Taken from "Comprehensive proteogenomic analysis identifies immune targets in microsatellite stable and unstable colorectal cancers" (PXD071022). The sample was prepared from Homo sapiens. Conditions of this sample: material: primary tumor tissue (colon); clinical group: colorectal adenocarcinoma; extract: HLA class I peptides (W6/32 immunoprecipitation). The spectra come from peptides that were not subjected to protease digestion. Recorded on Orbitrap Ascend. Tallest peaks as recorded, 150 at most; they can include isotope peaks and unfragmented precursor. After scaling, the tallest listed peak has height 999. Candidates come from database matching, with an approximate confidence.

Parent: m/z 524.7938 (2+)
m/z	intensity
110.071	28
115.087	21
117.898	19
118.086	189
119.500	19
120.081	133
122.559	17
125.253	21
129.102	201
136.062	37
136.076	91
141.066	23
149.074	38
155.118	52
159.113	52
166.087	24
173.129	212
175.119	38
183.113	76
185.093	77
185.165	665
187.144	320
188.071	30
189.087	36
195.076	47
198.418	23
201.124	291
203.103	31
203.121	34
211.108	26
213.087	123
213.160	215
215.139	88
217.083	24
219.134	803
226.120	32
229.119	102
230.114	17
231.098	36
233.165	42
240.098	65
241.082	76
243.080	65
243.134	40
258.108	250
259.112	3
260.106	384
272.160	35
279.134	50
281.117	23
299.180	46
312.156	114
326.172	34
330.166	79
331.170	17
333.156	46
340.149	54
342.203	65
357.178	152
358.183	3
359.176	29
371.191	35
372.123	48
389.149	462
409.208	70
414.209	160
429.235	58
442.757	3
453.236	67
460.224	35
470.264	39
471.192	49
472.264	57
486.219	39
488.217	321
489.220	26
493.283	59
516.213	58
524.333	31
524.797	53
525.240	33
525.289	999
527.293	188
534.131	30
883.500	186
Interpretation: RAADLIKDF (strong, 90%)
Modifications: none | Elemental formula: C47H77N13O14 | Matched intensity: 10% | Bonds covered: 6 of 8 | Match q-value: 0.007 | From protein: Terminal nucleotidyltransferase 4B (TENT4B, Q8NDF8) | Organism: Homo sapiens | Observed mass: 1047.573 Da
Fragment matches: 166.09 y1 | 281.12 y2 | 409.21 y3 | 299.18 b3 | 414.21 b4 | 527.29 b5 | 883.50 b8 | 524.80 precursor(2+) | 120.08 imm. F